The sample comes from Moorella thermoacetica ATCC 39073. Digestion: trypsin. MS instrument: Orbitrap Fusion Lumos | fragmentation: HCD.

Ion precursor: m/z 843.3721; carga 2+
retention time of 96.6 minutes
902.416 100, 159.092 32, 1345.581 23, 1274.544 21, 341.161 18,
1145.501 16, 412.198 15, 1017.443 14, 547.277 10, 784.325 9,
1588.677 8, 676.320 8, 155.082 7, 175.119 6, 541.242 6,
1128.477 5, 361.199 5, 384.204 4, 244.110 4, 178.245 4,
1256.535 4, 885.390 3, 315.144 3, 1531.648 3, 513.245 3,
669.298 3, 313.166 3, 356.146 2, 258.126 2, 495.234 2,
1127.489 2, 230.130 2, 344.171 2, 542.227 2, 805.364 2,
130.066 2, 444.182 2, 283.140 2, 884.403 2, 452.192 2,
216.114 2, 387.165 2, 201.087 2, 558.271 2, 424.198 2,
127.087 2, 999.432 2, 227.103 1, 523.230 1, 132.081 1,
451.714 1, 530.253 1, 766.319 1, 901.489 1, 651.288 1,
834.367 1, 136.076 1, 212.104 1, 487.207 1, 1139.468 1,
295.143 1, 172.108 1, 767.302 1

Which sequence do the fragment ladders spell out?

Precursor record: m/z 843.3721 | charge 2+ | neutral mass 1684.730 Da.

Stepping through the y ions from the C-terminus, beginning from water plus a proton (19.018):
y1 175.119: +156.101 = R
y2 361.199: +186.080 = W
y3 547.277: +186.078 = W
y4 676.320: +129.043 = E
y5 805.364: +129.044 = E
y6 902.416: +97.052 = P
y7 1017.443: +115.027 = D
y8 1145.501: +128.058 = Q
y9 1274.544: +129.043 = E
y10 1345.581: +71.037 = A
y11 1531.648: +186.067 = W
y12 1588.677: +57.029 = G
MH+ - last y ion: 97.06 = P

b-ion series, N-terminus onward, starting at 1.007 (a proton):
b2 155.082: +154.075 = a gap that could be G + P
b3 341.161: +186.079 = W
b4 412.198: +71.037 = A
b5 541.242: +129.044 = E
b6 669.298: +128.056 = Q
b7 784.325: +115.027 = D
b 1139.468: +355.143 = a stretch that the mass alone does not identify
MH+ - H2O - last b ion: 528.26 = a stretch that the mass alone does not identify

The peptide PGWAEQDPEEWWR is the match, with a theoretical mass of 1684.727 Da.

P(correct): 0.99
Interpreted peaks: a2+ (127.087) | b2+ (155.082) | W immonium (159.092) | y1+ (175.119) | int(AE) (201.087) | int(GW-CO) (216.114) | int(PE) (227.103) | int(WA-CO) (230.130) | int(GW) (244.110) | int(WA) (258.126) | a3+ (313.166) | int(GWA) (315.144) | b3+ (341.161) | y2-NH3+ (344.171) | int(PEE) (356.146) | y2+ (361.199) | a4+ (384.204) | int(WAE) (387.165) | b4+ (412.198) | y6++ (451.714) | a5+ (513.245) | b5-H2O+ (523.230) | y3-NH3+ (530.253) | b5+ (541.242) | int(PEEW) (542.227) | y3+ (547.277) | b6-H2O+ (651.288) | b6+ (669.298) | y4+ (676.320) | b7-NH3+ (767.302) | b7+ (784.325) | y5+ (805.364) | prec-H2O++ (834.367) | y6-H2O+ (884.403) | y6-NH3+ (885.390) | y6+ (902.416) | y7-H2O+ (999.432) | y7+ (1017.443) | y8-H2O+ (1127.489) | y8-NH3+ (1128.477) | b10+ (1139.468) | y8+ (1145.501) | y9-H2O+ (1256.535) | y9+ (1274.544) | y10+ (1345.581) | y11+ (1531.648) | y12+ (1588.677)